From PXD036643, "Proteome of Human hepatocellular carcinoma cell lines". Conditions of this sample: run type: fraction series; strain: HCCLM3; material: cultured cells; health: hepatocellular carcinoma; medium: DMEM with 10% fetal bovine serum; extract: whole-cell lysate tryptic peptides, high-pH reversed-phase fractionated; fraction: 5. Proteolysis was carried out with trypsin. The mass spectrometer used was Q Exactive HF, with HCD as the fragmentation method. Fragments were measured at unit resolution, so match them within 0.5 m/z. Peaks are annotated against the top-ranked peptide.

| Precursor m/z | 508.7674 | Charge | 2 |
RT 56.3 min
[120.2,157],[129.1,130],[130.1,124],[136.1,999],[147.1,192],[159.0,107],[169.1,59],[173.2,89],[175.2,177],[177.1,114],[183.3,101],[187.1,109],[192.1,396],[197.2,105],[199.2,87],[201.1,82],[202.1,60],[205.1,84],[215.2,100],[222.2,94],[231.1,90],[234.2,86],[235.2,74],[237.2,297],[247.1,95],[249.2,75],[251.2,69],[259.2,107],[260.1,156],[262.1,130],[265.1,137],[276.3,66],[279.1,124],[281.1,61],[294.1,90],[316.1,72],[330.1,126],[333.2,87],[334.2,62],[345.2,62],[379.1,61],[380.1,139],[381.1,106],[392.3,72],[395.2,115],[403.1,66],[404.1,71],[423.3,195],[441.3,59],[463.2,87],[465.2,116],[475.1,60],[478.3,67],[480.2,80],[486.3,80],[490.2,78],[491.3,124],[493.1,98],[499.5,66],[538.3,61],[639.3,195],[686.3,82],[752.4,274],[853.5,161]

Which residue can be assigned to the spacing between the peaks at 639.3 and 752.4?
The gap comes to 113.1. The residue that fits is leucine or isoleucine (L/I), residue mass 113.1.

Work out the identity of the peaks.
  147.1 y1+
  260.1 y2+
  423.3 y3+
  538.3 y4+
  639.3 y5+
  752.4 y6+
  853.5 y7+
  265.1 b2+
  129.1 y1-H2O+
  247.1 b2-H2O+
  237.2 a2+

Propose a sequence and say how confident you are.
YTLTDYLK, probability 0.99